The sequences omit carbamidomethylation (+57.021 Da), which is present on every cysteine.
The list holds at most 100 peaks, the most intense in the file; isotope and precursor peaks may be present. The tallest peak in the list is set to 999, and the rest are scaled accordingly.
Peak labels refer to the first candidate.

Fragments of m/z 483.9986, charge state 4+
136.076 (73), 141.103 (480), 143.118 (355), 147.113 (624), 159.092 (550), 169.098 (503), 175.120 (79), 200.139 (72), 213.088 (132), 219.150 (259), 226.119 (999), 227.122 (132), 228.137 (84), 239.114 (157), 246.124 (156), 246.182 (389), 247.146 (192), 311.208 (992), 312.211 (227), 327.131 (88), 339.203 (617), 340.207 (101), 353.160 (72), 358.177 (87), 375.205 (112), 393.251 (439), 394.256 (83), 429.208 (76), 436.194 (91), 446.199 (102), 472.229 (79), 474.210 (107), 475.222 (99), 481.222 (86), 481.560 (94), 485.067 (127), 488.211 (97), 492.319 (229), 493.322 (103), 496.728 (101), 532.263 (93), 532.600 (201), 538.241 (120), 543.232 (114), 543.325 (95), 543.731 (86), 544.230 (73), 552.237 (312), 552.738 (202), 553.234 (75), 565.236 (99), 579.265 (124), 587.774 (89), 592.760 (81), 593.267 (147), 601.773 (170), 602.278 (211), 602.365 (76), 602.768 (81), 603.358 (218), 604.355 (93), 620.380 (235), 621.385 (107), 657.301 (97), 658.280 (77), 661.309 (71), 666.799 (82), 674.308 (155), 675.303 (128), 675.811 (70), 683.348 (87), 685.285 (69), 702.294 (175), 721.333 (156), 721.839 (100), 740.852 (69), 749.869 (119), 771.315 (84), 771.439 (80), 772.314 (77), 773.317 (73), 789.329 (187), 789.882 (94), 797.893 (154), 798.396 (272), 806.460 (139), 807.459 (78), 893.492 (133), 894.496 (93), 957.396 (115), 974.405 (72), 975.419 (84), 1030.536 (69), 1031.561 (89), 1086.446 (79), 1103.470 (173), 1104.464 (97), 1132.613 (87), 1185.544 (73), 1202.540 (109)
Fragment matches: a2 = 141.103 | y1 = 147.113 | Imm-W = 159.092 | b2 = 169.098 | int QV-28 = 200.139 | int PD = 213.088 | int VF-28 = 219.150 | b3 = 226.119 | b3 iso1 = 227.122 | int QV = 228.137 | int HT = 239.114 | y2 = 246.182 | int VF = 247.146 | a4 = 311.208 | a4 iso1 = 312.211 | int PDN = 327.131 | b4 = 339.203 | b4 iso1 = 340.207 | int NHT = 353.160 | int QVF = 375.205 | y3 = 393.251 | y3 iso1 = 394.256 | b13^3 = 481.222 | b13^3 iso1 = 481.560 | y4 = 492.319 | y4 iso1 = 493.322 | y13^3 = 532.263 | int PDNHT = 565.236 | y5 = 620.380 | y5 iso1 = 621.385 | b12^2 = 657.301 | int PDNHTH = 702.294 | b13^2 = 721.333 | b13^2 iso1 = 721.839 | y12-17^2 = 740.852 | y13^2 = 797.893 | y13^2 iso1 = 798.396 | y6 = 806.460 | y6 iso1 = 807.459 | y7 = 893.492 | y7 iso1 = 894.496
Top hit: PAGIPDNHTHSWQVFVK (confidence 0.99)
Modifications: none
Elemental formula: C89H129N25O24
Calculated mass: 1931.9642 Da
Mass error: +0.5 ppm
Explained intensity: 59%
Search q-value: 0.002
Protein: Protein AF-9 homolog (YAF9, Q4I7S1)
Residues: 36-52

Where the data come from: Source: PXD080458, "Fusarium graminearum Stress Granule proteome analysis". Sampled organism(s): Fusarium graminearum. Conditions of this sample: extract: stress granule-enriched fraction. The proteins underwent trypsin digestion. Spectrometer: Q Exactive.